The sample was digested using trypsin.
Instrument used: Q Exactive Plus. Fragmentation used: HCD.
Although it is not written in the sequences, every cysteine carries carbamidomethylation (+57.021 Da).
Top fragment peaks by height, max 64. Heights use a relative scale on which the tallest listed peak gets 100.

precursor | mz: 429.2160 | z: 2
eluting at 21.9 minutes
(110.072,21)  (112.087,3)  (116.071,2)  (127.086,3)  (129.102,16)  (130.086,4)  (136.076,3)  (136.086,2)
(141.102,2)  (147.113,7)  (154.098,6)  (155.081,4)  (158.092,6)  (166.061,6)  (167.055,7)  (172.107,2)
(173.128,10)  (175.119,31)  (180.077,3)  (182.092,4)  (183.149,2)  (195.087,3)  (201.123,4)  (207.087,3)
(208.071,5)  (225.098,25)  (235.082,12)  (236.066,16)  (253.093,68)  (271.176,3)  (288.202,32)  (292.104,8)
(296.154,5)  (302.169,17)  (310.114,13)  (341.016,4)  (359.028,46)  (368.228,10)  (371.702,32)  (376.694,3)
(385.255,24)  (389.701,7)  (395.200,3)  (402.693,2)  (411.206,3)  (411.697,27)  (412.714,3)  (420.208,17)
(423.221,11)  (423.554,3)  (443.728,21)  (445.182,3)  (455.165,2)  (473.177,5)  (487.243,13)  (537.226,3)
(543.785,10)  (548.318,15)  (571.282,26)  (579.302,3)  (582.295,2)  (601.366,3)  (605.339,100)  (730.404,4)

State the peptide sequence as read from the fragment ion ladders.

Precursor (2+) at m/z 429.2160: neutral mass 856.417 Da.

y ladder, read from the C-terminal end, beginning with water plus a proton (19.018):
y1 175.119: +156.101 = R
y2 288.202: +113.083 = L/I
y3 385.255: +97.053 = P
y4 548.318: +163.063 = Y
y5 605.339: +57.021 = G
Step from the final y ion to the whole peptide (MH+): 252.09 = a gap that fits D + H (order open)

b ladder (N-terminus first), start = proton (1.007):
b2 253.093: +252.086 = a gap that fits D + H (order open)
b3 310.114: +57.021 = G
b4 473.177: +163.063 = Y
Whole peptide (MH+, less water) minus the last b ion: 366.24 = an open gap

Partial sequence: <252.086>GYPLR. L is written for L/I.

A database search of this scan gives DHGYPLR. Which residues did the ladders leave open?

252.086 = DH (calculated 252.086)
Peptide mass: 856.419 Da (calculated).

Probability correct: 99%
Annotation:
110.072 imm. H
112.087 imm. R-NH3
136.076 imm. Y
158.092 y1-NH3
175.119 y1
195.087 int. HG
225.098 a2
235.082 b2-H2O
253.093 b2
271.176 y2-NH3
288.202 y2
292.104 b3-H2O
310.114 b3
368.228 y3-NH3
371.702 y6++
385.255 y3
420.208 parent-H2O++
445.182 a4
455.165 b4-H2O
473.177 b4
548.318 y4
605.339 y5